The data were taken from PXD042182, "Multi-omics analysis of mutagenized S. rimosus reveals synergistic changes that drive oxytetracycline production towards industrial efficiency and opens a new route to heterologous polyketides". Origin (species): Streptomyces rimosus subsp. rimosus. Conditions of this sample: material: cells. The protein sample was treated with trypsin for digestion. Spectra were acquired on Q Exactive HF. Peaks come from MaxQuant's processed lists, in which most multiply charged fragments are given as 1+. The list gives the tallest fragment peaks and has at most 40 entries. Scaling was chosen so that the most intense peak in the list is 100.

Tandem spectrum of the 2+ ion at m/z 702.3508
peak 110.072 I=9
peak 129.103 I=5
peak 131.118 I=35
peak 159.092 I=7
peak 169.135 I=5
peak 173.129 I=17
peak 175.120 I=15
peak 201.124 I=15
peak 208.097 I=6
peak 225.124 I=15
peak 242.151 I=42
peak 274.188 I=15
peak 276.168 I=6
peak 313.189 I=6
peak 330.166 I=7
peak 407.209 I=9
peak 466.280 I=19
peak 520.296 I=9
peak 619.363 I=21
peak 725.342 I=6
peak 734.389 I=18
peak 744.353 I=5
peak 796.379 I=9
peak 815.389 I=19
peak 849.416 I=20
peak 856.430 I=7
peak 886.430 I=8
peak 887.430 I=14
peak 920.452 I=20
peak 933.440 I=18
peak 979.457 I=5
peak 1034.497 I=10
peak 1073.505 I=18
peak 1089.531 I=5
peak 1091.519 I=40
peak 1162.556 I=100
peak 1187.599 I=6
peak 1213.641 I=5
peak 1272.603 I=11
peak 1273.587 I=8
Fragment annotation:
ion	m/z
y1	175.12
b2-NH3	225.12
b2	242.15
y2	276.17
b3	313.19
y3	407.21
y4	520.30
y5	619.36
y6	734.39
y7	849.42
y8	920.45
y9	1034.50
y10-H2O	1073.51
y10	1091.52
y11	1162.56
y12-H2O	1272.60
y12-NH3	1273.59
Proposed peptides:
1. LQAGNADDVLMTR, probability 99%
Calculated monoisotopic mass: 1402.6875 Da | Precursor mass error: -0.3 ppm | Backbone bonds with an ion: 11 of 12 | Protein match: Glycosyl transferase family 2 (SRIMR7_08420, A0ABY3YVV1) | Protein positions: 216-228 | Protein's organism: Streptomyces rimosus | Observed mass: 1402.687 Da | Order taken from the database: L1-Q2